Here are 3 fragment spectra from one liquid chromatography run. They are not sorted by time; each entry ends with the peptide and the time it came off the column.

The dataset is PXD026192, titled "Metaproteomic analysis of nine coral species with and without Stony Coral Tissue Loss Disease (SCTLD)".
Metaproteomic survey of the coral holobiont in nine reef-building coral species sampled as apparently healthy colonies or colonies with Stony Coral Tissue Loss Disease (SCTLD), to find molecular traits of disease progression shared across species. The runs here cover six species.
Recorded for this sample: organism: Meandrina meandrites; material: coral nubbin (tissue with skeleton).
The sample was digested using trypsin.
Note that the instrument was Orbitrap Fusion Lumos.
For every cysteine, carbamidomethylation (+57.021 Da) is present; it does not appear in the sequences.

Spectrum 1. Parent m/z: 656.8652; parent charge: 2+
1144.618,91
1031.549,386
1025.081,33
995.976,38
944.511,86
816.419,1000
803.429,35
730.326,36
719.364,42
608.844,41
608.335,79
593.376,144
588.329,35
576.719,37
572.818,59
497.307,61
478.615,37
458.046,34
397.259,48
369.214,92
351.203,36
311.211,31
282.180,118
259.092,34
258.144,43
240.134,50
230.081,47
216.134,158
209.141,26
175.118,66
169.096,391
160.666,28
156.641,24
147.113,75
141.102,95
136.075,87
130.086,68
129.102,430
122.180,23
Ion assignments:
y1 +R	175.118
y6	719.364
y7 +P	816.419
y8 +K	944.511
y9 +S	1031.549
y10 +I	1144.618
y10(2+)	572.818
y11(2+) +A	608.335
b2 +PA	169.096
b3 +I	282.180
b4 +S	369.214
b5 +K	497.307
b4-18	351.203
a2	141.102
int(SK)	216.134
Match: PAISKPNSETIR (prob. 99%)
Retention time: 23.1 min

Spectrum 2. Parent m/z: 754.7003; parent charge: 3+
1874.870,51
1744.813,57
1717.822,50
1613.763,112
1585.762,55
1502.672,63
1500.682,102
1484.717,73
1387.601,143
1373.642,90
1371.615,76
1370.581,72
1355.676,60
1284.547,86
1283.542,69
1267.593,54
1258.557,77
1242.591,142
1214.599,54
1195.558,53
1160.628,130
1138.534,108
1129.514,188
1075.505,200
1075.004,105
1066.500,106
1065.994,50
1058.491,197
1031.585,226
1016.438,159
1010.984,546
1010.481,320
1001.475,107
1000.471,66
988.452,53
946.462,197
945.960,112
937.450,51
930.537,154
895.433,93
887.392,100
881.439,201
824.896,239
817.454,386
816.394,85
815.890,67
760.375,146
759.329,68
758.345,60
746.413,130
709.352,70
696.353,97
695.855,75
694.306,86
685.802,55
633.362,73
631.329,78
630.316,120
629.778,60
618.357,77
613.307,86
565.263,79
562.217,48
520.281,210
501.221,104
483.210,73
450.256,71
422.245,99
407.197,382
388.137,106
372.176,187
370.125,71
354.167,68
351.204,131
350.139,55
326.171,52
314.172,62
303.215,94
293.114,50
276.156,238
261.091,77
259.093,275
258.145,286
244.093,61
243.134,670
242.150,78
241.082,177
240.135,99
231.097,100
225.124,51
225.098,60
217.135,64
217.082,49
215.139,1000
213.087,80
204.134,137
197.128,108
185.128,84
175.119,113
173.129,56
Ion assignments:
y2 +EK	276.156
y3 +M	407.197
y4 +L	520.281
y5 +L	633.362
y10(2+)	631.329
y11(2+) +E	695.855
y12(2+) +E	760.375
y13(2+) +E	824.896
y14(2+) +L	881.439
y15(2+) +E	945.960
y16(2+) +E	1010.481
y17(2+) +E	1075.004
b2 +LE	243.134
b3 +E	372.176
b4 +E	501.221
b12	1500.682
b17(2+)	1058.491
y2-18	258.145
y13-18(2+)	815.890
y15-17(2+)	937.450
y16-18(2+)	1001.475
y17-18(2+)	1065.994
b2-18	225.124
b3-18	354.167
b4-18	483.210
a2	215.139
int(EE-28)	231.097
int(EE-18)	241.082
int(NE)	244.093
int(EE)	259.093
int(ME)	261.091
int(EEE-18)	370.125
int(EEE)	388.137
y11(2+)+i	696.353
y13-18(2+)+i	816.394
y15(2+)+i	946.462
y16(2+)+i	1010.984
y17-18(2+)+i	1066.500
y17(2+)+i	1075.505
Match: LEEELEEERTQNELLMEK (prob. 99%)
Retention time: 41.2 min

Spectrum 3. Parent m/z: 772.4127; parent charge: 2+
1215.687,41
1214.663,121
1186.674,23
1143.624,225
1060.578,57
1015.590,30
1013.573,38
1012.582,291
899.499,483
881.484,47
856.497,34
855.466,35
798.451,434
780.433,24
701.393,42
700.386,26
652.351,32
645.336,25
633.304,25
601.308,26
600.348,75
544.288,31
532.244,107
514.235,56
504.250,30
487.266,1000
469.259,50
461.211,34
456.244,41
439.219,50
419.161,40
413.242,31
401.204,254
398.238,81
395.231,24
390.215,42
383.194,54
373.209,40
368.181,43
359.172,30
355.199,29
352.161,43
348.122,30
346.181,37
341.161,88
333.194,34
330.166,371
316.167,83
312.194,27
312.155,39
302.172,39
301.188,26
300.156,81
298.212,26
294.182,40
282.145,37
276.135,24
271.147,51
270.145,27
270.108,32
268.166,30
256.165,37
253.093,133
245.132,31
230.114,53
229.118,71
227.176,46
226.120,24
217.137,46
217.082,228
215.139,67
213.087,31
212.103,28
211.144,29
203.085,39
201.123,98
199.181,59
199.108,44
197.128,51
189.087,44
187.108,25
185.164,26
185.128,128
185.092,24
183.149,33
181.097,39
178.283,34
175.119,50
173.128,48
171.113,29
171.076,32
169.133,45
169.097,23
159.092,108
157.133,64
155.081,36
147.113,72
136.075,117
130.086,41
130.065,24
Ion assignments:
y1 +K	147.113
y2 +W	333.194
y3 +G	390.215
y4 +P	487.266
y5 +I	600.348
y6 +T	701.393
y7 +P	798.451
y8 +T	899.499
y9 +I	1012.582
y10 +M	1143.624
y11 +A	1214.663
b2 +TN(+0.98)	217.082
b3 +L	330.166
b4 +A	401.204
b5 +M	532.244
y1-17	130.086
y2-17	316.167
y4-18	469.259
y8-18	881.484
b3-18	312.155
b4-18	383.194
b5-18	514.235
a2	189.087
a3	302.172
a4	373.209
a5	504.250
int(PG)	155.081
int(LA-28)	157.133
int(TP-28)	171.113
int(TP-18)	181.097
int(IP-28)	183.149
int(LA)	185.128
int(IT-18)	197.128
int(TP)	199.108
int(N(+0.98)L-28)	201.123
int(AM)	203.085
int(IP)	211.144
int(IT)	215.139
int(MI-28)	217.137
int(N(+0.98)L)	229.118
int(MI)	245.132
int(IPG)	268.166
int(ITP-18)	294.182
int(N(+0.98)LA)	300.156
int(ITP)	312.194
int(PGW)	341.161
int(MIT)	346.181
int(ITPT)	413.242
immonium W	159.092
Match: TN(+0.98)LAMITPTIPGWK (prob. 99%)
Retention time: 60.1 min